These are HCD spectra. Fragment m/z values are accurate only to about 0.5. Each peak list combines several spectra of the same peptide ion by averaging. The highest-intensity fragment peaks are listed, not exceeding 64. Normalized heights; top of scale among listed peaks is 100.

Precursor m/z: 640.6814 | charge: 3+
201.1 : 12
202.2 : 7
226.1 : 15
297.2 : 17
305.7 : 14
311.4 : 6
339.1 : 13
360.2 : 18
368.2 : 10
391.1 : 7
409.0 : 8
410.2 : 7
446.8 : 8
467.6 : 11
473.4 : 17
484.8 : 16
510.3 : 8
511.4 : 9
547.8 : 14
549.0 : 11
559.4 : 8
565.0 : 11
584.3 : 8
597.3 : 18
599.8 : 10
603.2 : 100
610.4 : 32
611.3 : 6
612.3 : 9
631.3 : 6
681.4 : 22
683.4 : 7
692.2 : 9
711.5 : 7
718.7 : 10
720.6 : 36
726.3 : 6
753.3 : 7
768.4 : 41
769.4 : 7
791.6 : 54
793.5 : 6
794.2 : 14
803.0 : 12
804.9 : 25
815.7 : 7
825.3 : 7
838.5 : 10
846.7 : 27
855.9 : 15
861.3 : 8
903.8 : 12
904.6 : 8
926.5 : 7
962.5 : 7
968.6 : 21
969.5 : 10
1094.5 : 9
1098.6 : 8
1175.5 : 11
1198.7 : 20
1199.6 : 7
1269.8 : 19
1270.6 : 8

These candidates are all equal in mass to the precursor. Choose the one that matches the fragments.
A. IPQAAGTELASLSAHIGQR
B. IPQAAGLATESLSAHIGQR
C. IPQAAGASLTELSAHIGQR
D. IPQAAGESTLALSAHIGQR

B, i.e. IPQAAGLATESLSAHIGQR. For the b and y ions, the match counts are 15 for A, 19 for B, 13 for C and 15 for D.

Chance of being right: 99%
Fragment matches:
ion	m/z
y5^2	305.7
a3	311.4
b3	339.1
y3	360.2
y4	473.4
y9^2	484.8
a6	510.3
b11-18^2	511.4
y11^2	599.8
y18^3	603.2
y5	610.4
y6	681.4
y13^2	692.2
y14-18^2	711.5
y14^2	720.6
y7	768.4
y7 13C	769.4
y16^2	791.6
y17^2	855.9
y18^2	903.8
y9	968.6
y9 13C	969.5
y11	1198.7
y11 13C	1199.6
y12	1269.8
y12 13C	1270.6